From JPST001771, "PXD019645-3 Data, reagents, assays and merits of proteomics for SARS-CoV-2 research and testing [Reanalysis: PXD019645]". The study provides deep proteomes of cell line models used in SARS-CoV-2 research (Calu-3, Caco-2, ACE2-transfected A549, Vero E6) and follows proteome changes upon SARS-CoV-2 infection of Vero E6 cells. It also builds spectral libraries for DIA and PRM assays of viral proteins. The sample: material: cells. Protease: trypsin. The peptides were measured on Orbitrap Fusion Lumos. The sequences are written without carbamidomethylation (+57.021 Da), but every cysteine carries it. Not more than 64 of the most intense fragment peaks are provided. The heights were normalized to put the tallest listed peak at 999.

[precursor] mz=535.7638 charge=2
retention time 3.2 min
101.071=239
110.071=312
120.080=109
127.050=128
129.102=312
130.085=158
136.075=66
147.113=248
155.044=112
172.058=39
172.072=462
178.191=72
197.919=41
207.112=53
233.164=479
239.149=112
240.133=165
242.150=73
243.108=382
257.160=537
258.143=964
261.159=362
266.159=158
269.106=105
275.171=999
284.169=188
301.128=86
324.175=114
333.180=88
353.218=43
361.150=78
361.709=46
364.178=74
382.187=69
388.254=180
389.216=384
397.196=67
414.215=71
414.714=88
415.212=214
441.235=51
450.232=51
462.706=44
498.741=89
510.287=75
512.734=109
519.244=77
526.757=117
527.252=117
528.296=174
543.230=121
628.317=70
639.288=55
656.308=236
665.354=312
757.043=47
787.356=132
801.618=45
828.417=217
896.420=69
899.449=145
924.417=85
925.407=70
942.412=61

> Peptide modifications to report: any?
Nope.

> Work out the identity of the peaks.
immonium H at 110.07, y1-H2O at 129.10, y1-NH3 at 130.09, immonium Y at 136.08, y1 at 147.11, b2-NH3 at 155.04, b2 at 172.07, b3 at 243.11, y2-H2O at 266.16, y2 at 284.17, y5++ at 333.18, int(HLM) at 382.19, int(YHL) at 414.22, y6++ at 414.71, y3 at 415.21, y7++ at 450.23, b8++ at 462.71, y8-NH3++ at 498.74, y4-H2O at 510.29, precursor-H2O++ at 526.76, precursor-NH3++ at 527.25, y4 at 528.30, b5 at 543.23, a6 at 628.32, b6-NH3 at 639.29, b6 at 656.31, y5 at 665.35, b7 at 787.36, y6 at 828.42, a8 at 896.42, y7 at 899.45, b8 at 924.42

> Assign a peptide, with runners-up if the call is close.
  GNAYHLMHK - 99%

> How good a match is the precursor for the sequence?
Theoretical m/z = 535.7636, thus error = +0.3 ppm.